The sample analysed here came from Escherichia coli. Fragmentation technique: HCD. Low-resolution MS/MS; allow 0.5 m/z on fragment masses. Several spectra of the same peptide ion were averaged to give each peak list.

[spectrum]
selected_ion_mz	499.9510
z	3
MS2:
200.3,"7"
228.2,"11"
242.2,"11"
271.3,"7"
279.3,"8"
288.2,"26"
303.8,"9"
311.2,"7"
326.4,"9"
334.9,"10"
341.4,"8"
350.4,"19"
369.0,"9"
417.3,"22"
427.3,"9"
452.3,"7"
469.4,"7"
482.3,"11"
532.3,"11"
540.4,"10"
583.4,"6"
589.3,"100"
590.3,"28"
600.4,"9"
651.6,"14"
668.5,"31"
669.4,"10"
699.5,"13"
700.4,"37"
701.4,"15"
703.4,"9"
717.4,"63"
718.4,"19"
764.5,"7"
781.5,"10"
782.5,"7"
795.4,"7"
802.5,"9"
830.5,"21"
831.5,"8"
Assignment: LKVQAQIQGDEIR - firm, 99%
Modifications: none; Elemental formula: C64H112N20O21; Theoretical neutral mass: 1496.8311 Da; Bond coverage: 10 of 12; Source protein: Nucleotide-binding protein YajQ (yajQ, P0A8E7); Position in protein: 119-131
Marked peaks:
y2	288.2
y3	417.3
y4	532.3
y5	589.3
y6	717.4
y7	830.5
b2	242.2
b3	341.4
b4	469.4
b5	540.4
b6	668.5
b6^2	334.9
b7	781.5
y6-NH3	700.4
y6-H2O^2	350.4
b4-NH3	452.3
b7-NH3	764.5
y5 M+1	590.3
b6 M+1	669.4
y6-NH3 M+1	701.4
y6 M+1	718.4
y7 M+1	831.5